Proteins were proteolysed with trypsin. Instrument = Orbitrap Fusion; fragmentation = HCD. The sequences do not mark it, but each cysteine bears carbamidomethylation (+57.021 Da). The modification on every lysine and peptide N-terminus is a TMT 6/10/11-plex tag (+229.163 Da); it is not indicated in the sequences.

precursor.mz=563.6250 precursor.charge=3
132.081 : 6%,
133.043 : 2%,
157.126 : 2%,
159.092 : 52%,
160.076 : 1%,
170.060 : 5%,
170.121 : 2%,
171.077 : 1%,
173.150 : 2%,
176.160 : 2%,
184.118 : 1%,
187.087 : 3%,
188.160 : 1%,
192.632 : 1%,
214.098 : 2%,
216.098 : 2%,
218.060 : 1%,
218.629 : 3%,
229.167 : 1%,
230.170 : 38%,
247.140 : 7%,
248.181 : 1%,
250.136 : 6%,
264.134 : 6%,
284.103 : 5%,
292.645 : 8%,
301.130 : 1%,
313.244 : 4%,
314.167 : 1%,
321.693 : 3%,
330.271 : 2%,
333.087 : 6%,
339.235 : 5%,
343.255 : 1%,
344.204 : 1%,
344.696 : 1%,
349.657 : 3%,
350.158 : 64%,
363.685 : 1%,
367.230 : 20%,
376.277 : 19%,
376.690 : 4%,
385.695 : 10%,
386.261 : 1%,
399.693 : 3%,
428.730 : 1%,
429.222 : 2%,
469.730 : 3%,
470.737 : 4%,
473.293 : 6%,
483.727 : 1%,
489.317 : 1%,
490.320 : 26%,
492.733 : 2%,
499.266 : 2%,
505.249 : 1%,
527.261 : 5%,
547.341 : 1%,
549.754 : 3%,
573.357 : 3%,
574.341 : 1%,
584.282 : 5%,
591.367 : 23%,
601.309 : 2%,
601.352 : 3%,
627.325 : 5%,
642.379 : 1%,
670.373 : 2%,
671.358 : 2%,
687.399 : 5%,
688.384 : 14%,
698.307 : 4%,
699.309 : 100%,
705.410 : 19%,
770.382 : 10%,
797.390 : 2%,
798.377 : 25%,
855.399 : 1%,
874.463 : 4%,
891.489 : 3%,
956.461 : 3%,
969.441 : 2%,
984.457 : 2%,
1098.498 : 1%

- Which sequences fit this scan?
  HCGDVWNTNK (99%)

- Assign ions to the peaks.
  immonium C(cam) 133.04, immonium W 159.09, b1^2 184.12, int(NT) 216.10, int(CG) 218.06, intact tag 230.17, b2^2 264.13, b3^2 292.65, int(WN) 301.13, int(CGD) 333.09, a1 339.24, y4-H2O^2 344.20, y4-NH3^2 344.70, b4^2 350.16, b1 367.23, y1 376.28, b5^2 399.69, y2-NH3 473.29, b6-H2O^2 483.73, y2 490.32, b6^2 492.73, a2 499.27, b2 527.26, b7^2 549.75, y3-H2O 573.36, y3-NH3 574.34, b3 584.28, y3 591.37, y4-H2O 687.40, y4-NH3 688.38, b4 699.31, y4 705.41, a5 770.38, b5 798.38, y5-NH3 874.46, y5 891.49, a6 956.46, b6 984.46, b7 1098.50